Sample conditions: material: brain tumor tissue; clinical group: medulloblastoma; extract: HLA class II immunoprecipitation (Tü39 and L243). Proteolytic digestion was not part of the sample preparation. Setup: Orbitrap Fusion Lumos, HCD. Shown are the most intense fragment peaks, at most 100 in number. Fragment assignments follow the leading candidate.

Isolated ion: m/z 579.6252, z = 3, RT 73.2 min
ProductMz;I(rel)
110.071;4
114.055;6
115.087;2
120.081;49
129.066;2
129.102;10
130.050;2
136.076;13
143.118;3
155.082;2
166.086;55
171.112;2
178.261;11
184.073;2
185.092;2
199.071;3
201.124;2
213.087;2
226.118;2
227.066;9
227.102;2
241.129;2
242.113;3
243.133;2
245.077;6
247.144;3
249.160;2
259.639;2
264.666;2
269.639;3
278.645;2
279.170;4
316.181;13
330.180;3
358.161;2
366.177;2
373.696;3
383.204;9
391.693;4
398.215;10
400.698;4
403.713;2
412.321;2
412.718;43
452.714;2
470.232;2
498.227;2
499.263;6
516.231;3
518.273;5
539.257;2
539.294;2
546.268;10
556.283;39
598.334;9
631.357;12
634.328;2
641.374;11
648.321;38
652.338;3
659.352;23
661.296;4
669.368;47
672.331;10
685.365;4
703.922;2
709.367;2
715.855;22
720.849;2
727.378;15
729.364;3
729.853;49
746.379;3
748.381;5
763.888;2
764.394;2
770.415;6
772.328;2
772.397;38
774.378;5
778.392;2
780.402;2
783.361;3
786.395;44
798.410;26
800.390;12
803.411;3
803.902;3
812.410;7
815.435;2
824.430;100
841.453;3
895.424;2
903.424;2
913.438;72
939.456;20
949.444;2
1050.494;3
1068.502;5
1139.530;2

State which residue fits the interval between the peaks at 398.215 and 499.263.
Gap: 101.048 | Match: threonine (T) | Residue mass: 101.048

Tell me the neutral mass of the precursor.
The value is 1735.854 Da, the product of (m/z − 1.00728) and 3.

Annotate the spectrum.
  166.086 y1 +F
  279.170 y2 +L
  598.334 y4 +RY
  727.378 y5 +E
  824.430 y6 +P
  412.718 y6^2
  939.456 y7 +D
  470.232 y7^2
  1068.502 y8 +E
  748.381 y12^2
  812.410 y13^2 +Q
  114.055 b1 +(+42.01)-A
  242.113 b2 +Q
  398.215 b3 +R
  499.263 b4 +T
  556.283 b5 +G
  278.645 b5^2
  669.368 b6 +L
  798.410 b7 +E
  913.438 b8 +D
  1139.530 b10 +PE
  648.321 b11^2 +R
  729.853 b12^2 +Y
  786.395 b13^2 +L
  709.367 y5-18
  403.713 y6-18^2
  1050.494 y8-18
  803.411 y13-18^2
  803.902 y13-17^2
  241.129 b4-18^2
  539.257 b5-17
  269.639 b5-18^2
  652.338 b6-17
  780.402 b7-18
  895.424 b8-18
  720.849 b12-18^2
  641.374 a6
  770.415 a7
  143.118 internal GL-28
  171.112 internal GL
  185.092 internal DP-28
  213.087 internal DP
  227.066 internal ED-18
  227.102 internal PE
  243.133 internal LE
  245.077 internal ED
  358.161 internal LED
  383.204 internal PER
  498.227 internal DPER
  546.268 internal PERY
  659.352 internal PERYL
  120.081 immonium F
  136.076 immonium Y

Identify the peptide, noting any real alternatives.
(+42.01)-AQRTGLEDPERYLF
Reliability: firm, 99%

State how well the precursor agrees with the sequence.
The error is +0.5 ppm, given a calculated m/z of 579.6249.

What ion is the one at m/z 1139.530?
m/z 1139.530 represents b10, namely the first 10 residues (AQRTGLEDPE), charge 1+.